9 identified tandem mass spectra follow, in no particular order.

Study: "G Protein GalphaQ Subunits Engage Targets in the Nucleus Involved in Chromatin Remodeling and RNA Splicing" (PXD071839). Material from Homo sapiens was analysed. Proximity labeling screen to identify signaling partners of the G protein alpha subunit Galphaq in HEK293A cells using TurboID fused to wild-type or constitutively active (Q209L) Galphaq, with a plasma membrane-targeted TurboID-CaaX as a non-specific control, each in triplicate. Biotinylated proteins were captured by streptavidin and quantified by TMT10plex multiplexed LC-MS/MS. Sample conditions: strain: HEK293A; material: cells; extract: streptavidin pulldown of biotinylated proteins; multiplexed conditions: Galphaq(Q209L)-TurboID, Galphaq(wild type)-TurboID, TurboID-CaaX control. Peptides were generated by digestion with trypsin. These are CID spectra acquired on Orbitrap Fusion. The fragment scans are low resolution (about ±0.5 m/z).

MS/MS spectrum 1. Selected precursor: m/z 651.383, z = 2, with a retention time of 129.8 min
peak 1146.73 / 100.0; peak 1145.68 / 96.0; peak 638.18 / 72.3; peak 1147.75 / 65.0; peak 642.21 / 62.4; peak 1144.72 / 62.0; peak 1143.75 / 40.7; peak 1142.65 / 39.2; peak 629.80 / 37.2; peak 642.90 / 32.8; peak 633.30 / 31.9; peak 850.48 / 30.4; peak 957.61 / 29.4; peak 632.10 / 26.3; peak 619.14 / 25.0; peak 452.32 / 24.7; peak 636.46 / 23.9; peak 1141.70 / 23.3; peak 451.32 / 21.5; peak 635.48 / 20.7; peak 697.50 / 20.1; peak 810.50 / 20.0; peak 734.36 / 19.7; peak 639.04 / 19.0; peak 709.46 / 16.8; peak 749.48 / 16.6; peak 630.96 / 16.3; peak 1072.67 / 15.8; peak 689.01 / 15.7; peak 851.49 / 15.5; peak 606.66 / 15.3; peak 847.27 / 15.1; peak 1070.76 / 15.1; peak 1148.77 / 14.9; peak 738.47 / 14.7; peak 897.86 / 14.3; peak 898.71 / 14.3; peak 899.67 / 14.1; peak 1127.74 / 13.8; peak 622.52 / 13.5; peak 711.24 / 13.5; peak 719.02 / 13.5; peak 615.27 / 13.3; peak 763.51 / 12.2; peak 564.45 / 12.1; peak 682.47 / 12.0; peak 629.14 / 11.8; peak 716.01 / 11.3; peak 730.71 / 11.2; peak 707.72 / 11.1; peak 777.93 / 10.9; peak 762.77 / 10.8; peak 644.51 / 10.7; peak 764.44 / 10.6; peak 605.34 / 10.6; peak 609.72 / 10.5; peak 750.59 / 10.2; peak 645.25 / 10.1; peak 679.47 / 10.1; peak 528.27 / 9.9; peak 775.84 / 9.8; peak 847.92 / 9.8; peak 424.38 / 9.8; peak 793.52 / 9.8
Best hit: (+304.21)-FTGSIFIGR
Probability: 0.99
Matched peaks: a1 (424.38), b1 (452.32), y5 (605.34), parent-H2O++ (642.21), b4-H2O (679.47), b4 (697.50), y7 (749.48), y7 13C (750.59), b5 (810.50), y8 (850.48), y8 13C (851.49), b6 (957.61), b8 (1127.74)

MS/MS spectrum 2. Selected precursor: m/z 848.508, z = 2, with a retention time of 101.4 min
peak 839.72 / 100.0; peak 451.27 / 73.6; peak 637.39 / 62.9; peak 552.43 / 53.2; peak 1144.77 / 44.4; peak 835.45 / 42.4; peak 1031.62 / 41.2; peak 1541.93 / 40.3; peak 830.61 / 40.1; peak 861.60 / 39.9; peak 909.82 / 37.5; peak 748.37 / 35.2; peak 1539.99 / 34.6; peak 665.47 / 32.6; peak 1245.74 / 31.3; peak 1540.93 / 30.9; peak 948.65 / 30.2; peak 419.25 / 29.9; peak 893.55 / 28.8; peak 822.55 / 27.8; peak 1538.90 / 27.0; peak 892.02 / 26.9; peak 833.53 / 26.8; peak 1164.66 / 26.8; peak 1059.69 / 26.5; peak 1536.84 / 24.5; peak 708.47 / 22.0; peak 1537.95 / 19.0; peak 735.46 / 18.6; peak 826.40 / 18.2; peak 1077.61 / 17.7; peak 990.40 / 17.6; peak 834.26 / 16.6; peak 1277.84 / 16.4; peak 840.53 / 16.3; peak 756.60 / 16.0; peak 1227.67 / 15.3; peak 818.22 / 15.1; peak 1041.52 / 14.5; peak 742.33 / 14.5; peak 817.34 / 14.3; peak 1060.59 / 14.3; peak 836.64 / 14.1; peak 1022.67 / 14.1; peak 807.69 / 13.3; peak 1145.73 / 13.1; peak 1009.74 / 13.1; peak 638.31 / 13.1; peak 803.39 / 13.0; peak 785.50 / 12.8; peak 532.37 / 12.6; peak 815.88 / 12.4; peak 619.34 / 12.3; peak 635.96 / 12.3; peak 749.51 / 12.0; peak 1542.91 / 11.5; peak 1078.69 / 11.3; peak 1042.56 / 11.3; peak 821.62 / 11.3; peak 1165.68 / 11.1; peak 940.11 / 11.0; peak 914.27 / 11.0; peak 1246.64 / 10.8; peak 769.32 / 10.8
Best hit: (+304.21)-NLSESPVITK(+304.21)
Probability: 0.99
Matched peaks: b1 (419.25), y1 (451.27), b2 (532.37), y2 (552.43), b3 (619.34), y3 (665.47), b4 (748.37), b4 13C (749.51), b5 (835.45), b5 13C (836.64), parent-H2O++ (839.72), y5 (861.60), y6 (948.65), b7 (1031.62), y7-H2O (1059.69), y7 (1077.61), y7 13C (1078.69), b8 (1144.77), b8 13C (1145.73), y8 (1164.66), y8 13C (1165.68), b9-H2O (1227.67), b9 (1245.74), b9 13C (1246.64), y9 (1277.84)

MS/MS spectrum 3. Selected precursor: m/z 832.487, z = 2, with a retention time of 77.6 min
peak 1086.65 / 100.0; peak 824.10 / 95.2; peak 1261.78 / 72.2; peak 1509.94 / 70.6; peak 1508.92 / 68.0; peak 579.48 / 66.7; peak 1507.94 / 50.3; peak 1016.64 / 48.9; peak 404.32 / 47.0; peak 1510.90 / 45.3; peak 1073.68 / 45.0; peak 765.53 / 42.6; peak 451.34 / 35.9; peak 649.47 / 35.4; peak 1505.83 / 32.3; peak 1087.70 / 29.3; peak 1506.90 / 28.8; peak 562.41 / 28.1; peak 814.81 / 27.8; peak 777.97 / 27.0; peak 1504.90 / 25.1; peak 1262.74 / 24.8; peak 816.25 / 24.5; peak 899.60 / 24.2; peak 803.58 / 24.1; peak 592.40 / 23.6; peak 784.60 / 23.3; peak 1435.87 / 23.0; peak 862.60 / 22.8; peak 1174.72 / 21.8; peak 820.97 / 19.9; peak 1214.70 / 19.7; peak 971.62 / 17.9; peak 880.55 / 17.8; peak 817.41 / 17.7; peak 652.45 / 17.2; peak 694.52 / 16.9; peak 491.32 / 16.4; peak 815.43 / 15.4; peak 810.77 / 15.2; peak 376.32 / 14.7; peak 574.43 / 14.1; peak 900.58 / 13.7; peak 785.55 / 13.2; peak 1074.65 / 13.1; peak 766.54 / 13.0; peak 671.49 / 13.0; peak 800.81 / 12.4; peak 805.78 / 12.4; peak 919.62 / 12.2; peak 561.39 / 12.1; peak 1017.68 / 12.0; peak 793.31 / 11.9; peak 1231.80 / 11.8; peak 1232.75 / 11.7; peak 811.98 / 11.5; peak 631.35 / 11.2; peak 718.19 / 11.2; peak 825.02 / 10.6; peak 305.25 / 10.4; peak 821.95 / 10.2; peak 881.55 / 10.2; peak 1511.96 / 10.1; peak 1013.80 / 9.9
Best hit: (+304.21)-QTHIDINSK(+304.21)
Probability: 0.99
Matched peaks: y1 (451.34), y3 (652.45), b3 (671.49), y4 (765.53), b4 (784.60), b4 13C (785.55), y5-H2O (862.60), y5 (880.55), b5 (899.60), b5 13C (900.58), y8-NH3 (1214.70), y8 (1231.80)

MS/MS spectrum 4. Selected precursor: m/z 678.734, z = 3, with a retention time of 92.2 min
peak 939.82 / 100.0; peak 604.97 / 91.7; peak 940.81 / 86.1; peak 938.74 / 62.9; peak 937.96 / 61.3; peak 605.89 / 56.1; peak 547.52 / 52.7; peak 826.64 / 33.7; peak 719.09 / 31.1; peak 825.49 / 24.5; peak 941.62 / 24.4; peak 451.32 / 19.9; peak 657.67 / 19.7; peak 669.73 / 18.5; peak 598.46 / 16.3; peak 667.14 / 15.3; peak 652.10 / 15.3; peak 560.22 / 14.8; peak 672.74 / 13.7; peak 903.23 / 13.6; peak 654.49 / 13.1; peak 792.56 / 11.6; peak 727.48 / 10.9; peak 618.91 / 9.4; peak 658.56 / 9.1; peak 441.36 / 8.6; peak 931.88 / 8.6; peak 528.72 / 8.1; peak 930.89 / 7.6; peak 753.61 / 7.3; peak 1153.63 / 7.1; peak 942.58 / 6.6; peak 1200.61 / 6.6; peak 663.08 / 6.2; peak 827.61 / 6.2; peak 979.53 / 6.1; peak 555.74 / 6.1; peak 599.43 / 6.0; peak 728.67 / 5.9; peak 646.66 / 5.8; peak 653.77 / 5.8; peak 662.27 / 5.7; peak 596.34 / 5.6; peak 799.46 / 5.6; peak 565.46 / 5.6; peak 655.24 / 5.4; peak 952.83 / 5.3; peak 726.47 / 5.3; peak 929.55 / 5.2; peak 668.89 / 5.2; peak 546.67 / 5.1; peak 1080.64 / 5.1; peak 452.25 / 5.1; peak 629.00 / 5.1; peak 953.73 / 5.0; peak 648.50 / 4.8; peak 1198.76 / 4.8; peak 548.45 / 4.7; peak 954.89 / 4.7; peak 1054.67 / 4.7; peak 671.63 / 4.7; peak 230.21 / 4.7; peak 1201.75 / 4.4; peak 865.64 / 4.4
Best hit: (+304.21)-K(+304.21)GSPDDVEFK(+304.21)
Probability: 0.99
Matched peaks: b3++ (441.36), y1 (451.32), y1 13C (452.25), y6++ (528.72), b5++ (547.52), y2 (598.46), y2 13C (599.43), b6++ (604.97), b7++ (654.49), parent-H2O+++ (672.74), b8++ (719.09), y3 (727.48), y3 13C (728.67), b9++ (792.56), y4 (826.64), y4 13C (827.61), y7 (1153.63)

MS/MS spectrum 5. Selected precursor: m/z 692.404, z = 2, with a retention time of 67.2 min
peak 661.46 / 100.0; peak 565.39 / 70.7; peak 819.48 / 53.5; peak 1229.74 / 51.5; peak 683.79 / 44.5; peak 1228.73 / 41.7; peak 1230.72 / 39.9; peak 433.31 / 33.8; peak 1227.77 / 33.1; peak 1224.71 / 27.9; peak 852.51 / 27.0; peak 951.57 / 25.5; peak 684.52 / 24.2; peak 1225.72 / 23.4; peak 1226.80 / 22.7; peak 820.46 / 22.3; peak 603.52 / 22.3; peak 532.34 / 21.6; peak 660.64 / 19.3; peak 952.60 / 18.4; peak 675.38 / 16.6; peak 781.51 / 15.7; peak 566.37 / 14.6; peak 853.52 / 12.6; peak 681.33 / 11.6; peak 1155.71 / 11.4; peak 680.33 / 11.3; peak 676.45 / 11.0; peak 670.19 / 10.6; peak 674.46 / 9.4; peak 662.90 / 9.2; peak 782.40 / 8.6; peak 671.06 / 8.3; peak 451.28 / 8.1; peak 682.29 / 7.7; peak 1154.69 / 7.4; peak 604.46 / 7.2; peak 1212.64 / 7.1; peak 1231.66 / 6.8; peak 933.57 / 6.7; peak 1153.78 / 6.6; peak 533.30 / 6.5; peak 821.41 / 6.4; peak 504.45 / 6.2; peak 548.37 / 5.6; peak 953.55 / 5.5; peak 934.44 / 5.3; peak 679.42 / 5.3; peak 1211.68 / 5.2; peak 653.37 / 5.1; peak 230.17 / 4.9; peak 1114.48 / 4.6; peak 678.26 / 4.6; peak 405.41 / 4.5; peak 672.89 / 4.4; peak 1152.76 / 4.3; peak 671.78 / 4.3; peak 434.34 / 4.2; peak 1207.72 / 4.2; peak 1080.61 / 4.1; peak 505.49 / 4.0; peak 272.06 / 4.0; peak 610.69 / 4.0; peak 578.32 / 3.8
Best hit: (+304.21)-QVATDNK(+304.21)
Probability: 0.99
Matched peaks: a1 (405.41), b1 (433.31), y1 (451.28), a2 (504.45), b2 (532.34), b2 13C (533.30), y2-NH3 (548.37), y2 (565.39), y2 13C (566.37), b3 (603.52), b3 13C (604.46), y3 (680.33), parent-H2O++ (683.79), y4 (781.51), y4 13C (782.40), b5 (819.48), b5 13C (820.46), y5 (852.51), y5 13C (853.52), y6 (951.57), y6 13C (952.60)

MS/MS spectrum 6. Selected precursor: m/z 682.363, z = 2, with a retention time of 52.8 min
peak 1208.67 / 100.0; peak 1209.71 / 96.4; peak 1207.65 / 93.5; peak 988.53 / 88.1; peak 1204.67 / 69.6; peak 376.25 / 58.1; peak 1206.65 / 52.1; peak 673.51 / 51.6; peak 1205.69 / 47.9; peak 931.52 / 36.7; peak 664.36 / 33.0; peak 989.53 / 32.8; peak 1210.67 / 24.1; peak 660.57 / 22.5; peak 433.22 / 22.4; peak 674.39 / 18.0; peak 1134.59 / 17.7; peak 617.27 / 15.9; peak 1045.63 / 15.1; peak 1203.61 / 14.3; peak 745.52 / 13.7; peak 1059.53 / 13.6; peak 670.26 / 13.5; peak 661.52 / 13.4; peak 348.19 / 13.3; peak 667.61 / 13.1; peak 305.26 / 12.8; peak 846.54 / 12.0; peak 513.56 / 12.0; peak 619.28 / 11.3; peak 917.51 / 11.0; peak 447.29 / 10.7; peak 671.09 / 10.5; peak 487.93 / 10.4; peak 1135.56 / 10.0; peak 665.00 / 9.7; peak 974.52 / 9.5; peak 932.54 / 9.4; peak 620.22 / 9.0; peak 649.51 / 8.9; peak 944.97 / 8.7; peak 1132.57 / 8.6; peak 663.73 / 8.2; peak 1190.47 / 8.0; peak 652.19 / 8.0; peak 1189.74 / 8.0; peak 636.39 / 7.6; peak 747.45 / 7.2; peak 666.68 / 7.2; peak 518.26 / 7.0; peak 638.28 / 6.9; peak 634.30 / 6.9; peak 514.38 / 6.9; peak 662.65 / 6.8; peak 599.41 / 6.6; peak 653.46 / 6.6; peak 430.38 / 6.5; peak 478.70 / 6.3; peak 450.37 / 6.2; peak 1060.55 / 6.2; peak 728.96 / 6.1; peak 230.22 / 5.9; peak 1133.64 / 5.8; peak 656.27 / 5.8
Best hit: (+304.21)-AGPSGATAGASGR
Probability: 0.99
Matched peaks: a1 (348.19), b1 (376.25), y5-NH3 (430.38), b2 (433.22), y5 (447.29), y6 (518.26), b4-H2O (599.41), b4 (617.27), y7 (619.28), b5-H2O (656.27), parent-H2O++ (673.51), b5 (674.39), b6 (745.52), y9 (747.45), b7 (846.54), b8 (917.51), y11 (931.52), y11 13C (932.54), b9 (974.52), y12 (988.53), y12 13C (989.53), b10 (1045.63), b11 (1132.57), b11 13C (1133.64), b12 (1189.74)

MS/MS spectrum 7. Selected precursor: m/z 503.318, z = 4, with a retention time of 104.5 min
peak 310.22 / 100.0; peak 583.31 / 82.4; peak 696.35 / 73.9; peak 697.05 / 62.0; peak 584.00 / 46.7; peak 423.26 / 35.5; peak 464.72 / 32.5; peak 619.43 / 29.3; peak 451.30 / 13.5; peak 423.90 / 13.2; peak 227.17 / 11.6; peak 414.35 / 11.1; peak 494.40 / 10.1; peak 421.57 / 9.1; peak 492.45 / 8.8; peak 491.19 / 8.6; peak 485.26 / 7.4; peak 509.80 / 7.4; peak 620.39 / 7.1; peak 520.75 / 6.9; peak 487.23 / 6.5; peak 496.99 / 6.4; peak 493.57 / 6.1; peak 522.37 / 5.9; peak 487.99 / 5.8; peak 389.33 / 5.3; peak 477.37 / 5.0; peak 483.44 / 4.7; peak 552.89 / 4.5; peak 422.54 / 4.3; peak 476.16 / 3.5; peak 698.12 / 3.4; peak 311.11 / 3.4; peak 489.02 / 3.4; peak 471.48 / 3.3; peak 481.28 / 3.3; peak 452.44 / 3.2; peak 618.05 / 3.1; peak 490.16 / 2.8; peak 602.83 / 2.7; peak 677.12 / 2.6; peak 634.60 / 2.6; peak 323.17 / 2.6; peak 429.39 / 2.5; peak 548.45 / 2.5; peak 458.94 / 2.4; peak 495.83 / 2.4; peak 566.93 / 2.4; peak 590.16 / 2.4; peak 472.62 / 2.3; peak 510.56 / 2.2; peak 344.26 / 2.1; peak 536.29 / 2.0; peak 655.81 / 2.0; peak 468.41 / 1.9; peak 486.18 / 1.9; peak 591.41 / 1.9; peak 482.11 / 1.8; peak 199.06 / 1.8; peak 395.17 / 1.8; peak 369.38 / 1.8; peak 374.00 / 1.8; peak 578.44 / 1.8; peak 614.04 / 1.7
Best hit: (+304.21)-K(+304.21)PALFPEPAK(+304.21)
Probability: 0.99
Matched peaks: y3++ (310.22), y5-H2O++ (414.35), y5++ (423.26), y1 (451.30), y1 13C (452.44), y2 (522.37), b5++ (583.31), y3 (619.43), y3 13C (620.39), b7++ (696.35)

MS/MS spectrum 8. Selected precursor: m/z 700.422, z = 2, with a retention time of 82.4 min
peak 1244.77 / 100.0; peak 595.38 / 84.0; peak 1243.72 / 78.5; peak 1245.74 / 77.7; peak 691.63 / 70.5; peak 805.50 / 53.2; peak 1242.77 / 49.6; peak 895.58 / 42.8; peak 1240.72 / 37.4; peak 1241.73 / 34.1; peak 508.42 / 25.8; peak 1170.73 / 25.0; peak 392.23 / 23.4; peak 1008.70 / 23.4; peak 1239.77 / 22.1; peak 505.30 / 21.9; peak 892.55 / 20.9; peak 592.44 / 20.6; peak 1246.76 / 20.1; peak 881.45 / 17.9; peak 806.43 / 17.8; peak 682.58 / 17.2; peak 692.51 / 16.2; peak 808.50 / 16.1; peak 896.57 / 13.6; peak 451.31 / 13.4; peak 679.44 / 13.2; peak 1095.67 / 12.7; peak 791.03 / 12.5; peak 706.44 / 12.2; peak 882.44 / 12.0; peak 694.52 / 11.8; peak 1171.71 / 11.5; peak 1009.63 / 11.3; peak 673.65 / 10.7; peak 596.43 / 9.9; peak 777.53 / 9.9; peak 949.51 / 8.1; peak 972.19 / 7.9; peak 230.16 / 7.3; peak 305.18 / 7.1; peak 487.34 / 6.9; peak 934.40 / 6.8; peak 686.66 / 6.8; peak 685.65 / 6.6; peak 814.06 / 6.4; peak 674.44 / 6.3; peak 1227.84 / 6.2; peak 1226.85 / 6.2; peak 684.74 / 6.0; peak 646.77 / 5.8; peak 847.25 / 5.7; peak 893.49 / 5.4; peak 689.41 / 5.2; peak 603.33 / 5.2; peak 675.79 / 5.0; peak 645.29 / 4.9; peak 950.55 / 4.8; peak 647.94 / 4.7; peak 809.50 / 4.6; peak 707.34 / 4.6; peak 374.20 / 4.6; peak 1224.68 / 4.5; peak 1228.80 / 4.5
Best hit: (+304.21)-SISNVSGK(+304.21)
Probability: 0.99
Matched peaks: b1 (392.23), y1 (451.31), b2-H2O (487.34), b2 (505.30), y2 (508.42), b3 (592.44), y3 (595.38), y3 13C (596.43), b4-NH3 (689.41), parent-H2O++ (691.63), y4 (694.52), b4 (706.44), b4 13C (707.34), a5 (777.53), b5 (805.50), b5 13C (806.43), y5 (808.50), y5 13C (809.50), b6 (892.55), b6 13C (893.49), y6 (895.58), y6 13C (896.57), b7 (949.51), b7 13C (950.55), y7 (1008.70), y7 13C (1009.63)

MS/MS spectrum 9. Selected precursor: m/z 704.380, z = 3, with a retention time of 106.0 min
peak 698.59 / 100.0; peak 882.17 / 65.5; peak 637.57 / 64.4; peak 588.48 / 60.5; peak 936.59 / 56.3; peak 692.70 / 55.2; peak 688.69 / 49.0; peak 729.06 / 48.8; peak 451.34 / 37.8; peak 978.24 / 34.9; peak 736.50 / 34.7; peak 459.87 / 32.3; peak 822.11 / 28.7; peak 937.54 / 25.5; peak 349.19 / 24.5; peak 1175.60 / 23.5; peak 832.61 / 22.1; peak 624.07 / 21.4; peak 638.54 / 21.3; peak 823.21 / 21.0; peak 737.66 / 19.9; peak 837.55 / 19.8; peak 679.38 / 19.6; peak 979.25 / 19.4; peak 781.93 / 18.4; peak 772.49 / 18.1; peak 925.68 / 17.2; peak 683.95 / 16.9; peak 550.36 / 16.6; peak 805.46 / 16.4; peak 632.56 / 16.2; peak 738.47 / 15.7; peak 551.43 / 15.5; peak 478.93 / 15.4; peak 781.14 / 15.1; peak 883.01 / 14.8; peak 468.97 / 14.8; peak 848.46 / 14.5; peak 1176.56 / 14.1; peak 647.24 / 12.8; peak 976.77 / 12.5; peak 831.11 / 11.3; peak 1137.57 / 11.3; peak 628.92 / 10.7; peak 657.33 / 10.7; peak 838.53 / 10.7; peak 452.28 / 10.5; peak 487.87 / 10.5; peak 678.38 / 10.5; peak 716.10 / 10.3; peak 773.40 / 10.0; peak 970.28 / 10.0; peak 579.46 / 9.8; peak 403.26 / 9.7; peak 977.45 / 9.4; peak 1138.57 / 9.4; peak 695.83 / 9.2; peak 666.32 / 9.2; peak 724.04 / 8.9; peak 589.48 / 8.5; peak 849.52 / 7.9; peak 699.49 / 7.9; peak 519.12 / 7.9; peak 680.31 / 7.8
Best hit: (+304.21)-SSISGSLPSSGSLQAVSSR
Probability: 0.99
Matched peaks: y3 (349.19), a2 (451.34), y5 (519.12), y12++ (588.48), y6 (647.24), b4 (679.38), b4 13C (680.31), y14++ (688.69), parent-H2O+++ (698.59), b13-H2O++ (724.04), b5 (736.50), b5 13C (737.66), b6-H2O (805.46), b15++ (832.61), b16++ (882.17), b17++ (925.68), b7 (936.59), b7 13C (937.54), y12 (1175.60), y12 13C (1176.56)